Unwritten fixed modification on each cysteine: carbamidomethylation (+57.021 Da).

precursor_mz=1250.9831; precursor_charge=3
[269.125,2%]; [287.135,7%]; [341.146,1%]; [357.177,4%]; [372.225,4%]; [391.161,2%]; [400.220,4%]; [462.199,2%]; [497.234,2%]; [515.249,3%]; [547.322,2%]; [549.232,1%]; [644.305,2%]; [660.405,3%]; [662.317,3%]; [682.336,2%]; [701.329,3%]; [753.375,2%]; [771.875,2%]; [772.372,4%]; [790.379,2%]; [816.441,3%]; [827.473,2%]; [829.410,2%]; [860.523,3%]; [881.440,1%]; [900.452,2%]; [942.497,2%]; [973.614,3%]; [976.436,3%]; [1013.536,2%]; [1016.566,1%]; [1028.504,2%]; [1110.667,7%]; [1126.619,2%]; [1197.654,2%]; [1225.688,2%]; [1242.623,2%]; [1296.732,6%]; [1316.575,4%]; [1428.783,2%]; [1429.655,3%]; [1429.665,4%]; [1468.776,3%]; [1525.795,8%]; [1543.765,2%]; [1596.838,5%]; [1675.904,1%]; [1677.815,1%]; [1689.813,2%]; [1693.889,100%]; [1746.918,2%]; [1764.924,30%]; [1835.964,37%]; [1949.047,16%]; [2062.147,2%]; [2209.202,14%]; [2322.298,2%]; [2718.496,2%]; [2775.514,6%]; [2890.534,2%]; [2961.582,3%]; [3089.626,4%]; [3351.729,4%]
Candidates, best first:
#1 SAAGIDFGAADGPADLIFLIAAPAGGDADHLSILSTLAR [99%]
Error: +0.3 ppm; Bond coverage: 26 of 38; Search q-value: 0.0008; Organism: Streptomyces rimosus; Order taken from the database: S1-G4, G8-A9, P13-D15, G26-D27, S32-I33, S35-R39
Annotation: b4-H2O (269.125), b4 (287.135), int. ADGP (341.146), int. AGID (357.177), a5 (372.225), int. DFGA (391.161), b5 (400.220), b6-H2O (497.234), b6 (515.249), y5 (547.322), b7-H2O (644.305), y6 (660.405), b7 (662.317), b8-H2O (701.329), b9-H2O (772.372), b9 (790.379), y8 (860.523), y9 (973.614), b11 (976.436), y10 (1110.667), y11 (1225.688), y12 (1296.732), b15 (1316.575), b16 (1429.655), y14 (1468.776), y15 (1525.795), y16 (1596.838), b18 (1689.813), y17 (1693.889), y18-H2O (1746.918), y18 (1764.924), y19 (1835.964), y20 (1949.047), y21 (2062.147), y22 (2209.202), y23 (2322.298), y27 (2718.496), y28 (2775.514), y29 (2890.534), y30 (2961.582), y32 (3089.626), y34 (3351.729)

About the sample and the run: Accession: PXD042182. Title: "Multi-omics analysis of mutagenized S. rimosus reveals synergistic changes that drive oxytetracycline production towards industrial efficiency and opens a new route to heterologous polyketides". The analysed material came from Streptomyces rimosus subsp. rimosus. Sample details: material: cells. The peptides result from digestion with trypsin. The peptides were measured on Q Exactive HF. The software merged each recognised isotope cluster into one peak at charge 1.